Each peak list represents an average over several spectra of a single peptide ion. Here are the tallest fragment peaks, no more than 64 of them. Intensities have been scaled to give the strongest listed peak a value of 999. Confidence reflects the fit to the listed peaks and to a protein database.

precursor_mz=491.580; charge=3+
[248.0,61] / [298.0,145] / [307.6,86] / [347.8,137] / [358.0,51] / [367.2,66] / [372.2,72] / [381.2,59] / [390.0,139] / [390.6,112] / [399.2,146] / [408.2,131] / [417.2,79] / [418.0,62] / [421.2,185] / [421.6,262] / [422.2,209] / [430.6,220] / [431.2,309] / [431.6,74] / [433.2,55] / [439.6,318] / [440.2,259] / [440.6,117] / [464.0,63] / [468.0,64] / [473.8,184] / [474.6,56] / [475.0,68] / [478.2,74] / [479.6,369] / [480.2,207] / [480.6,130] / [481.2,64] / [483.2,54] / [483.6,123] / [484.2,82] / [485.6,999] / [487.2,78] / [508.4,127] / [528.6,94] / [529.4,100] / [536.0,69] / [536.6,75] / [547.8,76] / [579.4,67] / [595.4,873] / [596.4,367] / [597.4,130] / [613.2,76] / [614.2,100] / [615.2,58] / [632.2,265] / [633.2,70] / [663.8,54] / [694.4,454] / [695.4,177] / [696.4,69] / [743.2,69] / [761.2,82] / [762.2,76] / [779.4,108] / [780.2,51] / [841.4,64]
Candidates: {"EADTTNFVSFITK": "high"}
Formula: C66H101N15O23 | Monoisotopic mass: 1471.7195 Da | Bonds covered: 6 of 12 | Stretches of unproven order: E1-D3, T5-N6, F10-K13
Peak identities:
508.4 y4
595.4 y5
694.4 y6
347.8 y6^2+
841.4 y7
421.6 y7^2+
579.4 y10^2+
417.2 b4
632.2 b6
779.4 b7
390.6 b7^2+
439.6 b8^2+
483.6 b9^2+
399.2 b4-H2O
307.6 b6-H2O^2+
485.6 prec-H2O^3+
596.4 y5 isotope
633.2 b6 isotope
695.4 y6 isotope

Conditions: Taxonomy: Danio rerio. Dissociation method: CID. Fragment m/z values are accurate only to about 0.5.